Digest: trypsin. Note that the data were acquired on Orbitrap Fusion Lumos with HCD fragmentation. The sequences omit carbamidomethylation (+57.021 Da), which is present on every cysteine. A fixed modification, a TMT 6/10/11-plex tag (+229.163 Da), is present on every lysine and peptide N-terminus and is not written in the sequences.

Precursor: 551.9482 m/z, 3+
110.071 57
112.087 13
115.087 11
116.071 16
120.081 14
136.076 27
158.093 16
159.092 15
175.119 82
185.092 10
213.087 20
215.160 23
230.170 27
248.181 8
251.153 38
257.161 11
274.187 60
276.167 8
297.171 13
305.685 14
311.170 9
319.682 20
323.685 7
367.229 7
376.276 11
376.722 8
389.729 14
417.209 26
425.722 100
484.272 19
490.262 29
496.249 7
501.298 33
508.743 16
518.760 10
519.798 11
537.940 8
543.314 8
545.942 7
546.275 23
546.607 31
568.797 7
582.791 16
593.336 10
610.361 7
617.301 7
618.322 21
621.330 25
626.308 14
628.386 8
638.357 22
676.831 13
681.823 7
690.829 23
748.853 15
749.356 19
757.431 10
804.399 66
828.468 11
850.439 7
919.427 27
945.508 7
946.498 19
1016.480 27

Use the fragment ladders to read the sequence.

For the precursor at m/z 551.9482 in charge state 3+, the neutral mass is 1652.823 Da.

y ladder from the C-terminus, baseline water + proton = 19.018:
y1 175.119: +156.101 = R
y2 274.187: +99.068 = V
y4 490.262: +216.075 = tentatively D + T, or E + S, order unknown
y5 618.322: +128.060 = Q
y6 804.399: +186.077 = W
y7 919.427: +115.028 = D
y8 1016.480: +97.053 = P
Remainder from the last y ion to MH+: 637.35 = a stretch of undetermined residues

b series, read from the N-terminus, starting from a proton (1.007):
b2 501.298: +500.291 = tentatively D + R, after taking off the terminal +229.16, order unknown
b3 638.357: +137.059 = H
b5 850.439: +212.082 = tentatively D + P, order unknown

So far the sequence reads (500.291 Da)HPDWQ(216.075 Da)VR, with masses in place of the unread parts.

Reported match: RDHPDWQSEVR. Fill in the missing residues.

500.291 = [TMT6plex]-RD (calculated 500.291)
216.075 = SE (calculated 216.075)
The peptide's calculated mass is 1652.822 Da.

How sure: confident, 99%
Peak assignments: [(425.722, "b5 2+"), (175.119, "y1"), (804.399, "y6"), (274.187, "y2"), (110.071, "imm. H"), (251.153, "b2 2+"), (501.298, "b2"), (546.607, "p-NH3 3+ 13C"), (490.262, "y4"), (230.170, "cleaved tag"), (919.427, "y7"), (1016.480, "y8"), (417.209, "b5-NH3 2+"), (621.330, "b3-NH3"), (690.829, "b9 2+"), (546.275, "p-NH3 3+"), (638.357, "b3"), (618.322, "y5"), (213.087, "PD internal"), (319.682, "b3 2+"), (484.272, "b2-NH3"), (158.093, "y1-NH3"), (582.791, "b7 2+"), (508.743, "y8 2+"), (159.092, "imm. W"), (626.308, "b8 2+"), (112.087, "imm. R-NH3"), (257.161, "y2-NH3"), (185.092, "PD-CO internal"), (518.760, "b6 2+"), (311.170, "b3-NH3 2+"), (610.361, "a3"), (681.823, "b9-H2O 2+"), (617.301, "b8-H2O 2+"), (545.942, "p-H2O 3+"), (850.439, "b5")]